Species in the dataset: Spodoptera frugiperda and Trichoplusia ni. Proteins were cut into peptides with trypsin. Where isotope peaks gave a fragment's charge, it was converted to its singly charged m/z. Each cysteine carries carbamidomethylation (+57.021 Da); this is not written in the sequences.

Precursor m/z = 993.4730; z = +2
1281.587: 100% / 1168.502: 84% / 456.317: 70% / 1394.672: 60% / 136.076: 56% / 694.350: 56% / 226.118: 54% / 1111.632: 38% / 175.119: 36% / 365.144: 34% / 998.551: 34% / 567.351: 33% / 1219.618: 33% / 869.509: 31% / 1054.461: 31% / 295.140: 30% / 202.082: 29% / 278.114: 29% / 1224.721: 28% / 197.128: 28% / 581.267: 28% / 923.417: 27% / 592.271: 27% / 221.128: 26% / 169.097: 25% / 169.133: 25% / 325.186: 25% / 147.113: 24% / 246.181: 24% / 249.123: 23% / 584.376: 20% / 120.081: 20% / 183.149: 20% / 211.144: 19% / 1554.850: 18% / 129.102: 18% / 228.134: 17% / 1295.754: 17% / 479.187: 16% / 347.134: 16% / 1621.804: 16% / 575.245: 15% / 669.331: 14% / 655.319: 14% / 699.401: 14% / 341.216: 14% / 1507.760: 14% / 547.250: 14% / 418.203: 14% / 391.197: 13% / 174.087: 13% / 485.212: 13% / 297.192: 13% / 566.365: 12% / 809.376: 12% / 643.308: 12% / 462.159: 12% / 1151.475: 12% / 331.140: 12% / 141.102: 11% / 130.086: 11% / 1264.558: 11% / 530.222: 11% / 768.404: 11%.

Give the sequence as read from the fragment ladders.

The precursor is at m/z 993.4730, its charge is 2+, and its neutral mass is 1984.931 Da.

y ions read from the C-terminal end; the starting point is water plus a proton (19.018):
y1 175.119: +156.101 = R
y3 418.203: +243.084 = possibly D + Q, or E + N, or G + W (order not shown)
y4 581.267: +163.064 = Y
y5 694.350: +113.083 = L/I
y6 809.376: +115.026 = D
y7 923.417: +114.041 = N
y8 1054.461: +131.044 = M
y9 1168.502: +114.041 = N
y10 1281.587: +113.085 = L/I
y11 1394.672: +113.085 = L/I
y12 1507.760: +113.088 = L/I
y13 1621.804: +114.044 = N
MH+ - last y ion: 364.13 = residues not identified by this step

The b-ion series, read from the N-terminus, with a start of 1.007 (one proton):
b2 202.082: +201.075 = possibly N + S (order not shown)
b3 365.144: +163.062 = Y
b4 479.187: +114.043 = N
b5 592.271: +113.084 = L/I

Reading, N- to C-terminus: [gap 201.075]YNLLLNMNDLY[gap 243.084]R (unresolved stretches are given as masses). Leu and Ile weigh the same, so both are written L.

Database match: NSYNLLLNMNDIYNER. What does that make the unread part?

Gap 201.075 -> NS (201.075)
Gap 243.084 -> NE (243.086)
Total: 1984.931 Da calculated, 1984.931 Da from the precursor.

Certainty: 0.99
What each peak is:
136.076,immonium Y
174.087,a2
175.119,y1
202.082,b2
228.134,internal NL
278.114,internal YN
341.216,internal NLL
347.134,b3-H2O
365.144,b3
391.197,internal YNL
418.203,y3
462.159,b4-NH3
479.187,b4
575.245,b5-NH3
581.267,y4
592.271,b5
694.350,y5
809.376,y6
923.417,y7
1054.461,y8
1151.475,y9-NH3
1168.502,y9
1264.558,y10-NH3
1281.587,y10
1394.672,y11
1507.760,y12
1621.804,y13